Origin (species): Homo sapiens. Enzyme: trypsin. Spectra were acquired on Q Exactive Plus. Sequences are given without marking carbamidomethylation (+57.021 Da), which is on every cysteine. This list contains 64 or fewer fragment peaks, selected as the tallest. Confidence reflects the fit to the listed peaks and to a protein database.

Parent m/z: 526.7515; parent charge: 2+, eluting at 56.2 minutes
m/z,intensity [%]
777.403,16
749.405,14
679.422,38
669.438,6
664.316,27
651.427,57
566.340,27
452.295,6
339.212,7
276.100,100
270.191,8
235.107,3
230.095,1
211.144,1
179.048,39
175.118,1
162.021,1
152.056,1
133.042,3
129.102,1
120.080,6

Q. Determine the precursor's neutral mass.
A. 1051.488 Da, the result of (m/z minus 1.00728) times 2.

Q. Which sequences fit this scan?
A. RLS[+79.9663]LNLPC
ID confidence: high

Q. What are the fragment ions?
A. y1 (179.048); y2 (276.100); b2 (270.191); b5 (664.316); b6 (777.403); b3-H3PO4 (339.212); b4-H3PO4 (452.295); b5-H3PO4 (566.340); b6-H3PO4 (679.422); a6 (749.405); int LP (211.144); imm(C(cam)) (133.042)

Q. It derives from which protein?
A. GRB2-associated-binding protein 3 (GAB3, Q8WWW8), residues 369 to 376.

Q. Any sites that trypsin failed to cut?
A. It contains 1, located after R1.